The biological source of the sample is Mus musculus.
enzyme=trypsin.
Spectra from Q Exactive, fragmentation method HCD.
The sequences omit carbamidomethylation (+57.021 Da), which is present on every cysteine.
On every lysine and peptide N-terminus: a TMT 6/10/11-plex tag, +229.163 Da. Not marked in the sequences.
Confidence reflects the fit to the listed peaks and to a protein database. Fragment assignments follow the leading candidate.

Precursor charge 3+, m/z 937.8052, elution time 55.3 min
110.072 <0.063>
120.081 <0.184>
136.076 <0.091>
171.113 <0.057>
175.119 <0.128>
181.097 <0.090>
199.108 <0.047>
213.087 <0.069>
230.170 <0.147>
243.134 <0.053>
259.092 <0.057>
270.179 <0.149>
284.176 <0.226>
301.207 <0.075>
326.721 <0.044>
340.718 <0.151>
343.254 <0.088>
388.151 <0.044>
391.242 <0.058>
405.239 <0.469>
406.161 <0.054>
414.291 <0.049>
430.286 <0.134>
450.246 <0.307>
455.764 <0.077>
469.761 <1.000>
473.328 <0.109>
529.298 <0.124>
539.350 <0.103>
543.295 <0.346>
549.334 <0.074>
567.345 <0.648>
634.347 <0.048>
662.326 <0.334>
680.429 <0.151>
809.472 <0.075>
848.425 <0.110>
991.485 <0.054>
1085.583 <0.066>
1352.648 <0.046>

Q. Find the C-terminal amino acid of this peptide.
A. Arginine [R].

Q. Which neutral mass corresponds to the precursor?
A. By the relation M = (m/z − 1.00728) × 3, M is 2810.394 Da.

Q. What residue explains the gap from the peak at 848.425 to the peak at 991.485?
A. Observed 143.060, residue mass 143.058, matched to glutamate (E) with methylation.

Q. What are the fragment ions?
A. 175.119 (y1 +R), 450.246 (y3 +FQ), 662.326 (y5 +PD), 848.425 (y7 +SV), 991.485 (y8 +E(me)), 1352.648 (y11 +PTY), 343.254 (b1 +L), 430.286 (b2 +S), 567.345 (b3 +H), 284.176 (b3++), 680.429 (b4 +I), 340.718 (b4++), 809.472 (b5 +E), 405.239 (b5++), 469.761 (b6++ +E), 1085.583 (b7 +F), 543.295 (b7++), 549.334 (b3-H2O), 634.347 (b9-H2O++), 539.350 (a3), 171.113 (internal-PT-CO), 181.097 (internal-PT-H2O), 199.108 (internal-PT), 213.087 (internal-PD), 243.134 (internal-IE), 259.092 (internal-EE), 388.151 (internal-EEF-H2O), 406.161 (internal-EEF), 110.072 (imm. H), 120.081 (imm. F), 136.076 (imm. Y), 230.170 (tag ion)

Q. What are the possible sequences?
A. LSHIEEFISSSPTYE(me)SVPDFQR - 90%

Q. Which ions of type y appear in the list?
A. y1, y3, y5, y7, y8 and y11.

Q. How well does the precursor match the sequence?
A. The calculated m/z is 937.8061, so the error is -1.0 ppm.